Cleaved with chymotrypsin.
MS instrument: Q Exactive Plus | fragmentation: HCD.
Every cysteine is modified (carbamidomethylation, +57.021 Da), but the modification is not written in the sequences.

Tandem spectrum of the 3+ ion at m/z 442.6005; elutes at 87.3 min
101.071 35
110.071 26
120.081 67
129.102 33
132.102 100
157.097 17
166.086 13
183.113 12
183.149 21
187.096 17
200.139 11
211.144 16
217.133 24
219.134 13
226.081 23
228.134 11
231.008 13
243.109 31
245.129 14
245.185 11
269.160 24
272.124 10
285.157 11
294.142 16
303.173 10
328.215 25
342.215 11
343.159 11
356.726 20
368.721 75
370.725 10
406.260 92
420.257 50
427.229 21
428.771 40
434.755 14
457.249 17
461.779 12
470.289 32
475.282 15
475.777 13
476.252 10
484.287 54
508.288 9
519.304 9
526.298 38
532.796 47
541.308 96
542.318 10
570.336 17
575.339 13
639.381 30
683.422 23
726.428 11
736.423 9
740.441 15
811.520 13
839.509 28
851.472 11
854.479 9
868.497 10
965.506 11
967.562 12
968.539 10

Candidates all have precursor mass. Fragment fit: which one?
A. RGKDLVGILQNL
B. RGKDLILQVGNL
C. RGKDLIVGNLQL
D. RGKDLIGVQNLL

Answer: D

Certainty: 99%
Peak identities: 132.102 = y1, 245.185 = y2, 457.249 = b4, 570.336 = b5, 683.422 = b6, 342.215 = b6^2+, 740.441 = b7, 370.725 = b7^2+, 839.509 = b8, 420.257 = b8^2+, 967.562 = b9, 484.287 = b9^2+, 541.308 = b10^2+, 475.282 = b9-H2O^2+, 475.777 = b9-NH3^2+, 532.796 = b10-NH3^2+, 285.157 = internal GVQ, 101.071 = imm Q